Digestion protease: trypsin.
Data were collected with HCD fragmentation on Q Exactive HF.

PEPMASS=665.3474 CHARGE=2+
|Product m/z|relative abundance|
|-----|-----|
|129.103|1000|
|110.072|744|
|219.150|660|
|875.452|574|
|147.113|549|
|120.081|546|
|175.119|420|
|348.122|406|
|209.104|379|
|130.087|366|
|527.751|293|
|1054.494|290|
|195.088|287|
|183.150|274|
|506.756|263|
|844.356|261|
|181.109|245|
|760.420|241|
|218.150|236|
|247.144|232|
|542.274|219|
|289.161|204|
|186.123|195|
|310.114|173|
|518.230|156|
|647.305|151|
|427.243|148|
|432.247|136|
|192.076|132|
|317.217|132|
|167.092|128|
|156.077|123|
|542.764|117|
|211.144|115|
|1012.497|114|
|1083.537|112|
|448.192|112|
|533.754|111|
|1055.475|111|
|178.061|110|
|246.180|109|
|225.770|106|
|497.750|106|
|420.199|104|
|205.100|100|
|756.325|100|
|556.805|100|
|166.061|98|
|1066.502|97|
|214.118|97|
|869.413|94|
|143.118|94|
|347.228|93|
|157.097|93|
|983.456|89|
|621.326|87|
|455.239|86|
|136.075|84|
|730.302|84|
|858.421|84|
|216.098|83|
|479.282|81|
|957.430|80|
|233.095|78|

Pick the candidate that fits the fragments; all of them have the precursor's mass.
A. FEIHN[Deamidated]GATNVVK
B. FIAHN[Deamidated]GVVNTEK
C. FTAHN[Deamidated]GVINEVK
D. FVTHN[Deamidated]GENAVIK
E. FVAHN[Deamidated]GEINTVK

The answer is E. How many b and y ions does each candidate match? 3 for A, 1 for B, 3 for C, 4 for D and 15 for E.

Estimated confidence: secure
What each peak is: 110.072 imm H, 120.081 imm F, 129.103 y1-H2O, 130.087 y1-NH3, 147.113 y1, 181.109 int. AH-CO, 209.104 int. AH, 216.098 int. NT, 219.150 a2, 246.180 y2, 247.144 b2, 310.114 int. HN[Deamidated]G, 347.228 y3, 427.243 a4, 455.239 b4, 497.750 y9-H2O²⁺, 506.756 y9²⁺, 533.754 b10-H2O²⁺, 542.274 y10²⁺, 542.764 b10²⁺, 756.325 b7, 760.420 y7, 858.421 y8-NH3, 869.413 b8, 875.452 y8, 983.456 b9, 1012.497 y9, 1066.502 b10-H2O, 1083.537 y10